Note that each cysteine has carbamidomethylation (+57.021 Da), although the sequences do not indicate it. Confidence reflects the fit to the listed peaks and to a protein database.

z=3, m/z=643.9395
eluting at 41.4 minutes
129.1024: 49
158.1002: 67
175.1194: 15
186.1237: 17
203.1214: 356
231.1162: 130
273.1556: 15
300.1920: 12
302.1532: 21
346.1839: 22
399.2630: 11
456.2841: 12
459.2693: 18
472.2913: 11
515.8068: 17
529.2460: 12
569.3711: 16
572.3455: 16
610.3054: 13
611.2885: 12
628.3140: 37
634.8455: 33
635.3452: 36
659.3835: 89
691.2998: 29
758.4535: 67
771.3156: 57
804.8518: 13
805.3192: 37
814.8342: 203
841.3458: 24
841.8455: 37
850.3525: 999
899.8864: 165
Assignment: MVASCCRFLCYFCR
Assignment confidence: very high, 99%
Runners-up: nothing close
Mods: only the fixed ones; Elemental formula: C81H124N24O21S5; Precursor neutral mass: 1928.797 Da
Peak labels: 175.12 [y1]; 203.12 [a2]; 231.12 [b2]; 302.15 [b3]; 611.29 [y8 2+]; 691.30 [y9 2+]; 771.32 [y10 2+]; 805.32 [y5]; 814.83 [y11 2+]; 841.35 [y12-H2O 2+]; 841.85 [y12-NH3 2+]; 850.35 [y12 2+]; 899.89 [y13 2+]

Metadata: Recorded for this sample: run type: standard. Fragmentation was done with HCD. No biological sample was used; the peptides were synthesised.